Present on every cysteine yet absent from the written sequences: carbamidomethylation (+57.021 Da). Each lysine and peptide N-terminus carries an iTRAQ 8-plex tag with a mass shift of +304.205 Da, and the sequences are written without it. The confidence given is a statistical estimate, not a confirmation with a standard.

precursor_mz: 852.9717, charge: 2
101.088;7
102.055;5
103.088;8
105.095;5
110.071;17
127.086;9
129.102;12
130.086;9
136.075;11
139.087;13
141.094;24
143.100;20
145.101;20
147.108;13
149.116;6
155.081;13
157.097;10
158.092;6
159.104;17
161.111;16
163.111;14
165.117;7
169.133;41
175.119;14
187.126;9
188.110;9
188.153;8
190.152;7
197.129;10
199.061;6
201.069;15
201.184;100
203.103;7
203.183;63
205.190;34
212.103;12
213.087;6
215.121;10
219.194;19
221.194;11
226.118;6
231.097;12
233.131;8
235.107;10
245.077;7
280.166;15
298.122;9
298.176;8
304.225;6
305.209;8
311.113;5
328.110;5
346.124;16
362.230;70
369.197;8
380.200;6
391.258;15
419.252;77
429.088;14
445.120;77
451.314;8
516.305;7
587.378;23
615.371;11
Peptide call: GGPVTEDFFK, 0.99
Modified residues: only the fixed ones
Calculated mass: 1703.9344 Da
Precursor mass error: -3.3 ppm
Explained intensity: 21%
Bond coverage: 5 of 9
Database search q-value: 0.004
From protein: Conserved oligomeric Golgi complex subunit 6 (Cog6, Q68FP9)
Location: 175-184
Measured neutral mass: 1703.929 Da
Residues the ladder does not order: T5-F9
Peak identities: imm. E = 102.06 | intact tag = 305.21 | b1 = 362.23 | a2 = 391.26 | b2 = 419.25 | y1 = 451.31 | b3 = 516.31 | a4 = 587.38 | b4 = 615.37

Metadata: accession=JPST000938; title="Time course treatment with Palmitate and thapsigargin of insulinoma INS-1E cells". Biological source: Rattus rattus. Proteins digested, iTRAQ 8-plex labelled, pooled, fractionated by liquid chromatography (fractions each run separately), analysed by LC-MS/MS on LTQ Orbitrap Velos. Recorded for this sample: material: INS-1E insulinoma cells; strain: INS-1E. Digested with trypsin. Data were collected with HCD fragmentation on LTQ Orbitrap Velos.